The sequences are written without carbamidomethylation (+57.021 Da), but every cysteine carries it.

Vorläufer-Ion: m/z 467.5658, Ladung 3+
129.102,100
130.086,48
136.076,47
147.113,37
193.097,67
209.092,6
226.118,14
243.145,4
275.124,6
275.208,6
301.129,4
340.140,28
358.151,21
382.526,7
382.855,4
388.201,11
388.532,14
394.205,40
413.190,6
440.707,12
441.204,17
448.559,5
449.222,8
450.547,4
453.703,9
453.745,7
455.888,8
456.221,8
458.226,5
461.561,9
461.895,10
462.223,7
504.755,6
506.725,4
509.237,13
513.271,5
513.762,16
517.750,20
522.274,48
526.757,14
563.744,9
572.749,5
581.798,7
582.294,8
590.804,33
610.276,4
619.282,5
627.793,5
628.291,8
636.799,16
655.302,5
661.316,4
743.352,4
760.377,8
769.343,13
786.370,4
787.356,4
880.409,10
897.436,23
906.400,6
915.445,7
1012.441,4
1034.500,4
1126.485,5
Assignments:
147.11  y1
275.21  y2
453.75  y7++
522.27  y8++
590.80  y9++
394.21  y9+++
448.56  y10+++
358.15  b3
441.20  b7++
1012.44  b8
506.73  b8++
1126.49  b9
563.74  b9++
627.79  b10++
129.10  y1-H2O
130.09  y1-NH3
513.27  y8-H2O++
513.76  y8-NH3++
581.80  y9-H2O++
582.29  y9-NH3++
340.14  b3-H2O
619.28  b10-NH3++
193.10  a2
461.56  p-H2O+++
461.90  p-NH3+++
243.15  NK internal
275.12  HH internal
301.13  YH internal
136.08  Imm-Y
628.29  b10++ M+1
Best candidate: GYHHRTEMNKK (99%)
Mass error: -1.7 ppm | Matched intensity: 68% | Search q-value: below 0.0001 | Protein match: 60S ribosomal protein L3 (LOC113506956, A0A7E5WYP5)

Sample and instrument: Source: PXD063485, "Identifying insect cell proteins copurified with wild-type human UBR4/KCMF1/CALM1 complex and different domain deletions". The sample was obtained from Trichoplusia ni. Complexes overexpressed in High Five cells, purified by HisTrap and size-exclusion chromatography; in-solution urea denaturation, DTT/IAA, digestion with trypsin, LysC or AspN (semi-specific N-terminal search); Orbitrap Exploris 480. Sample conditions: strain: High Five cells; material: purified recombinant human UBR4/KCMF1/CALM1 complex with copurified insect proteins; extract: HisTrap affinity and size-exclusion purification. For digestion, trypsin was used. Spectra from Orbitrap Exploris 480, fragmentation method HCD.